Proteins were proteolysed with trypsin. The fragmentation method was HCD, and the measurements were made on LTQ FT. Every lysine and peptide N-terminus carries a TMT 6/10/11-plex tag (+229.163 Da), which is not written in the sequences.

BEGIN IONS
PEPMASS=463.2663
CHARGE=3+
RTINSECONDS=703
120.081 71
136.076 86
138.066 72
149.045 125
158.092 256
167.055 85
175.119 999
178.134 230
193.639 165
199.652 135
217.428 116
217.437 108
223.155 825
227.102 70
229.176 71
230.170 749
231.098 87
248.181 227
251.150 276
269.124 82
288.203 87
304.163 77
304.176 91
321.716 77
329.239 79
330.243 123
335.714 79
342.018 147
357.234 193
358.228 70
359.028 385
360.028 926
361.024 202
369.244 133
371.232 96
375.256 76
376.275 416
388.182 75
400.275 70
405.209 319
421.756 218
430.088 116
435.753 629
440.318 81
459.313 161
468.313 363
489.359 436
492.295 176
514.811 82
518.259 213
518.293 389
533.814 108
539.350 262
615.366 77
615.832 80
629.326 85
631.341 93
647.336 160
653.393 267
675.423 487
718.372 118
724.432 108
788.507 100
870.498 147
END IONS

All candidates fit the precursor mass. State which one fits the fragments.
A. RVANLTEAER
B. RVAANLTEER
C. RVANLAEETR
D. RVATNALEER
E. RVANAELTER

Choice E, RVANAELTER. Matched b and y ions per candidate: 5 for A, 5 for B, 6 for C, 4 for D and 12 for E.

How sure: secure, 99%
Matched peaks:
175.119 → y1
304.163 → y2
405.209 → y3
518.293 → y4
647.336 → y5
718.372 → y6
193.639 → b1(2+)
335.714 → b4(2+)
371.232 → b5(2+)
870.498 → b6
435.753 → b6(2+)
492.295 → b7(2+)
158.092 → y1-NH3
388.182 → y3-NH3
629.326 → y5-H2O
468.313 → b2-NH3
539.350 → b3-NH3
653.393 → b4-NH3
724.432 → b5-NH3
533.814 → b8-H2O(2+)
230.170 → cleaved tag